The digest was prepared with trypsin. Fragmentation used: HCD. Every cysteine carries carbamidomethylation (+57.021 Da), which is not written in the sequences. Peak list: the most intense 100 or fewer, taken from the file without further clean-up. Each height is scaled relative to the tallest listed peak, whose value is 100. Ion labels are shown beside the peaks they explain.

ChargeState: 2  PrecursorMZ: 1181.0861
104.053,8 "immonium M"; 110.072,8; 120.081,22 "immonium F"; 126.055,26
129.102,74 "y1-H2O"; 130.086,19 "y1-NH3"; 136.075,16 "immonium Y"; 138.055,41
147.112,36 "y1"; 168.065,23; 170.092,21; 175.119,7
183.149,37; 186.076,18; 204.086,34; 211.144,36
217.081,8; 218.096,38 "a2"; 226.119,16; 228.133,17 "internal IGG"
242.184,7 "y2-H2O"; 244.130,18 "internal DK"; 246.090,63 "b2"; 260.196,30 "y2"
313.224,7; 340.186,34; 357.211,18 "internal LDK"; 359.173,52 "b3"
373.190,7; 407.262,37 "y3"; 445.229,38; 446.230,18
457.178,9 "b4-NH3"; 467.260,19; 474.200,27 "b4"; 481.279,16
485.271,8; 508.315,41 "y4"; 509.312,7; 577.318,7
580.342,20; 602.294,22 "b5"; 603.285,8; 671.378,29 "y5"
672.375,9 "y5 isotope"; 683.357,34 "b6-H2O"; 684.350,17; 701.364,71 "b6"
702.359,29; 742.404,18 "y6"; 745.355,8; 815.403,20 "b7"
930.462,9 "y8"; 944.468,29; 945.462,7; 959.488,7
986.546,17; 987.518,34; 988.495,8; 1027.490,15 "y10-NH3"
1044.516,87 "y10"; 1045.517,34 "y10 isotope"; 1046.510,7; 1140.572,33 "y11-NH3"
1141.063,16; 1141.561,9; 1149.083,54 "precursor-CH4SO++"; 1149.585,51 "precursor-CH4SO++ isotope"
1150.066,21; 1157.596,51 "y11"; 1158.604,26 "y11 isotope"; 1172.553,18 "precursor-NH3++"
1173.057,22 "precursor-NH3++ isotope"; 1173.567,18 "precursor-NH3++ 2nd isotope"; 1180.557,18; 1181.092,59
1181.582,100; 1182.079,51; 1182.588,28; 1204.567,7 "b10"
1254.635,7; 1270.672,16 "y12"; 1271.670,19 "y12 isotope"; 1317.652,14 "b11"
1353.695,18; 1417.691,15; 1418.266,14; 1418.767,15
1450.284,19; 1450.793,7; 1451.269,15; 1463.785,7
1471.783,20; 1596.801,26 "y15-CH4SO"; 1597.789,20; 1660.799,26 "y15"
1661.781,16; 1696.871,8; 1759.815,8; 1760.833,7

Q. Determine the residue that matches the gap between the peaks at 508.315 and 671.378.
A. A gap of 163.063 fits tyrosine (Y), residue mass 163.063.

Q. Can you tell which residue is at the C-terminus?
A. Lysine (K)

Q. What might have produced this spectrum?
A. NMLDKVNEM[Oxidation]IIGGGMAYTFLK (secure)

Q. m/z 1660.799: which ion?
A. m/z 1660.799 is y15: the last 15 residues (NEMIIGGGMAYTFLK), charge 1+.